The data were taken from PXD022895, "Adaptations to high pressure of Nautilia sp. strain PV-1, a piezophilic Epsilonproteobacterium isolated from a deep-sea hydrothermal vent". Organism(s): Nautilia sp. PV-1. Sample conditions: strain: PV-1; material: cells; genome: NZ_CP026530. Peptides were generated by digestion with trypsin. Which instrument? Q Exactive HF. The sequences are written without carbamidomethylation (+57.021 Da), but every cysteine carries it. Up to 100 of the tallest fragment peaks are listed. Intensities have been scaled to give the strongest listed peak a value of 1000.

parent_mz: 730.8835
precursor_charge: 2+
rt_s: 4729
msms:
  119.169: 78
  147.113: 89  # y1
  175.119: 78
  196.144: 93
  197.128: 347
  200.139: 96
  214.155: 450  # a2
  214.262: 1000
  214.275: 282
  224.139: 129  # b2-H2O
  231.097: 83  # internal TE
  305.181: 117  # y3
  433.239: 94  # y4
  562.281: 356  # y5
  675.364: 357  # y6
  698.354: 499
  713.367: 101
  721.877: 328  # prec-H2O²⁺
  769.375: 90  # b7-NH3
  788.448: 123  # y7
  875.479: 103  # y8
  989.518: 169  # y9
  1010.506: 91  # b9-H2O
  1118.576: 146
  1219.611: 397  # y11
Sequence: QLTENSLLEQTGK
Estimated probability: 99%
Calculated mass: 1459.7518 Da
Share of listed intensity explained: 52%
Backbone bonds with an ion: 9 of 12
From protein: Ketol-acid reductoisomerase (NADP(+)) (ilvC, B9LA88)
Position in protein: 307-319
Neutral mass: 1459.752 Da